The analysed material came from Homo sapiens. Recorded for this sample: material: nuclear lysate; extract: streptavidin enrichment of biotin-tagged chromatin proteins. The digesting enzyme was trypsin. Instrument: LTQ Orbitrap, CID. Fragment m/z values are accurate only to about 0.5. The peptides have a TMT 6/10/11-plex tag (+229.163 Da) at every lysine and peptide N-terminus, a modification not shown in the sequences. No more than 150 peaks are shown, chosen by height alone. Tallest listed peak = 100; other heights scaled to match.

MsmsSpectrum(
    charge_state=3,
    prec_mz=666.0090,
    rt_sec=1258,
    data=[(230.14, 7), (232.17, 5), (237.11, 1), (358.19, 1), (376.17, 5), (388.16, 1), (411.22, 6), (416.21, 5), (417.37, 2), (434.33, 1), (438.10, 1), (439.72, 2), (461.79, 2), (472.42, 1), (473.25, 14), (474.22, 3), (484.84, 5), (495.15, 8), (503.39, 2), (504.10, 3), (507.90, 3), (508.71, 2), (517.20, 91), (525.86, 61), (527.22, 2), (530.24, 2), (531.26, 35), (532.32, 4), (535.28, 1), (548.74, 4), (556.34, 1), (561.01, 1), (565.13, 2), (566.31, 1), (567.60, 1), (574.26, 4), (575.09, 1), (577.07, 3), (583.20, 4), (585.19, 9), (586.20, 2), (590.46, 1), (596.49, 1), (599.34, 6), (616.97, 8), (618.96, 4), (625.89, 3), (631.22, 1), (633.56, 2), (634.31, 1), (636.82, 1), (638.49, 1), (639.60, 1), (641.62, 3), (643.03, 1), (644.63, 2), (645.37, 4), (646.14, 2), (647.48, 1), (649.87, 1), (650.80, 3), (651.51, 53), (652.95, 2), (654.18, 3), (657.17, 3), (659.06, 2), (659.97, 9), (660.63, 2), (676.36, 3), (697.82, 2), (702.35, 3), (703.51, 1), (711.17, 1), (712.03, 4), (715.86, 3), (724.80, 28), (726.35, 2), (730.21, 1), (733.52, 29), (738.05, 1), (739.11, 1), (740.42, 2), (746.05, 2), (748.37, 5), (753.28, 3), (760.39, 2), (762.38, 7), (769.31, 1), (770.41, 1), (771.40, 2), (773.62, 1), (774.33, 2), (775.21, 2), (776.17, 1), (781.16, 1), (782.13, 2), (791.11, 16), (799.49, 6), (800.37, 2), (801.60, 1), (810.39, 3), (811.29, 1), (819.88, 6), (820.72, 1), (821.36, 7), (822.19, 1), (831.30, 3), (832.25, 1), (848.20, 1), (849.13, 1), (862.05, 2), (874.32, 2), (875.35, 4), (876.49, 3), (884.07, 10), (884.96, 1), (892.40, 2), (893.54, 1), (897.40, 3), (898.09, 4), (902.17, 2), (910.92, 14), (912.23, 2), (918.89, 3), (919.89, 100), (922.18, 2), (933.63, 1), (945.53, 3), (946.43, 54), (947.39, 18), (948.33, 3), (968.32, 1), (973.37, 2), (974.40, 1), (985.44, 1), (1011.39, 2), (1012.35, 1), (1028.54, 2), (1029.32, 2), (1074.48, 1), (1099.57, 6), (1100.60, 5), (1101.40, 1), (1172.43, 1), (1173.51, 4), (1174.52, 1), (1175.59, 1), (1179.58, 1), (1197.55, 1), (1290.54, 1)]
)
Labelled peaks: none made
Interpretation: no confident match